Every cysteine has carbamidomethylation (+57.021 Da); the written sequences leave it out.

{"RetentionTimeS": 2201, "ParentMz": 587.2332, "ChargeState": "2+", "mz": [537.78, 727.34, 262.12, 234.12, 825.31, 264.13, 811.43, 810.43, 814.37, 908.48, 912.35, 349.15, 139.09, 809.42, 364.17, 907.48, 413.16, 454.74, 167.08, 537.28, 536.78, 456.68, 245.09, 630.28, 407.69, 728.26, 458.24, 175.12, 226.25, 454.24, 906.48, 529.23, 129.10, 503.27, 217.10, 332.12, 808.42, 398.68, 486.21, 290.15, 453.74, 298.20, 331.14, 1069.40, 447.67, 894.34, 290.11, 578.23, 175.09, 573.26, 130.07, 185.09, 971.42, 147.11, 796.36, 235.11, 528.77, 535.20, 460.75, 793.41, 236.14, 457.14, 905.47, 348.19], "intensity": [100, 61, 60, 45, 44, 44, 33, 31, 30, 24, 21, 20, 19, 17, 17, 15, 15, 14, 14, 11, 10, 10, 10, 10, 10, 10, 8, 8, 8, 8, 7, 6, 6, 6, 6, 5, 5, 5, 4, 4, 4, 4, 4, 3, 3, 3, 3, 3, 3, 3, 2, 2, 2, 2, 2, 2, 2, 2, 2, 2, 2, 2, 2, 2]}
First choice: NFSPGDVS[+79.9663]DR, very strong, 99%
Error: +1.6 ppm | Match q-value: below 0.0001
Annotation: 175.12 y1; 290.15 y2; 457.14 y3; 728.26 y6; 825.31 y7; 413.16 y7^2+; 912.35 y8; 456.68 y8^2+; 262.12 b2; 349.15 b3; 458.24 y4-H3PO4; 573.26 y5-H3PO4; 630.28 y6-H3PO4; 727.34 y7-H3PO4; 364.17 y7-H3PO4^2+; 814.37 y8-H3PO4; 894.34 y8-H2O; 407.69 y8-H3PO4^2+; 447.67 y8-H2O^2+; 245.09 b2-NH3; 331.14 b3-H2O; 332.12 b3-NH3; 234.12 a2; 578.23 precursor-H2O^2+; 167.08 internal SP-H2O; 185.09 internal SP; 217.10 internal FS-H2O; 235.11 internal FS

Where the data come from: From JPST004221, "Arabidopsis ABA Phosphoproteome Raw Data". The sample originates from Arabidopsis thaliana. Recorded for this sample: strain: Col-0; genotype: wild type; material: shoot; treatment: abscisic acid (ABA); dose: 50 µM; time: 90 min; extract: phosphopeptide enrichment (HAMMOC). The protease used was trypsin. The peptide ions were fragmented by HCD; the mass spectrometer was Q Exactive.